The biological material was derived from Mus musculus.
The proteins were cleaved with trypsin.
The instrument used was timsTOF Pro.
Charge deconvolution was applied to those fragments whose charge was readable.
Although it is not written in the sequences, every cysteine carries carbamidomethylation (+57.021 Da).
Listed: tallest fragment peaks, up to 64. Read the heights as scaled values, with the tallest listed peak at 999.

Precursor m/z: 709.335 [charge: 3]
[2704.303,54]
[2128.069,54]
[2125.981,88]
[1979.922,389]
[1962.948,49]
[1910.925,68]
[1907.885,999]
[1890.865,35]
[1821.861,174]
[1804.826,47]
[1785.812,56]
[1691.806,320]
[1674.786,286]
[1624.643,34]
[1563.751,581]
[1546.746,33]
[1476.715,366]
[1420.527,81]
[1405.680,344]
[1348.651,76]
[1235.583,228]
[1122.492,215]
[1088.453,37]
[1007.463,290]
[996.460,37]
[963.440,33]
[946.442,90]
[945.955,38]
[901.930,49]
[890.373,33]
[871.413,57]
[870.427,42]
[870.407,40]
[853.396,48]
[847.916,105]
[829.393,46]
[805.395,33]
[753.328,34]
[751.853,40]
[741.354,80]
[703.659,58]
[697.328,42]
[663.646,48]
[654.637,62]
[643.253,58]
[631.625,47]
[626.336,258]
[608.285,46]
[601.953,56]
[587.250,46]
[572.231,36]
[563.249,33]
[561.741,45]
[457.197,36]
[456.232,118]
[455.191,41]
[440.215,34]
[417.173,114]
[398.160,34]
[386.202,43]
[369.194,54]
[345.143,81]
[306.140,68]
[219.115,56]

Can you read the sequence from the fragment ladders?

The precursor is at m/z 709.335, its charge is 3+, and its neutral mass is 2124.983 Da.

Series: y; read from: C-terminus; start: water plus a proton (19.018):
y 369.194: +350.176 = residues not identified by this step
y 456.232: +87.038 = S
y 626.336: +170.104 = perhaps A + V, or G + L/I (order unknown)
y 741.354: +115.018 = D
y 870.407: +129.053 = E
y 1007.463: +137.056 = H
y 1122.492: +115.029 = D
y 1235.583: +113.091 = L/I
y 1348.651: +113.068 = L/I
y 1405.680: +57.029 = G
y 1476.715: +71.035 = A
y 1563.751: +87.036 = S
y 1691.806: +128.055 = Q
y 1907.885: +216.079 = perhaps D + T, or E + S (order unknown)
Mass difference, last y ion to MH+: 218.11 = perhaps A + F (order unknown)

In the b series, reading runs from the N-terminus and begins at a proton (1.007):
b2 219.115: +218.108 = perhaps A + F (order unknown)
b3 306.140: +87.025 = S
b5 563.249: +257.109 = perhaps A + W, or E + Q (order unknown)

b 306.140 plus y 1691.806 differs from the neutral mass plus two protons by 129.05 = E

From these steps alone: {218.108}SEQSAGLLDHED{170.104}S{350.176}. L is written for L/I.

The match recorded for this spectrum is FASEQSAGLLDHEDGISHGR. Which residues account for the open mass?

The gap of 218.108 is FA, calculated 218.106.
The gap of 170.104 is GI, calculated 170.106.
The gap of 350.176 is HGR, calculated 350.181.
The peptide's calculated mass is 2124.982 Da.

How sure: 99%
Ion assignments: 219.115 -> b2 | 306.140 -> b3 | 369.194 -> y3 | 417.173 -> b4-H2O | 456.232 -> y4 | 561.741 -> y10^2 | 563.249 -> b5 | 626.336 -> y6 | 703.659 -> precursor-NH3^3 | 741.354 -> y7 | 870.407 -> y8 | 901.930 -> y17-H2O^2 | 1007.463 -> y9 | 1122.492 -> y10 | 1235.583 -> y11 | 1348.651 -> y12 | 1405.680 -> y13 | 1476.715 -> y14 | 1563.751 -> y15 | 1674.786 -> y16-NH3 | 1691.806 -> y16 | 1890.865 -> y18-NH3 | 1907.885 -> y18 | 2125.981 -> precursor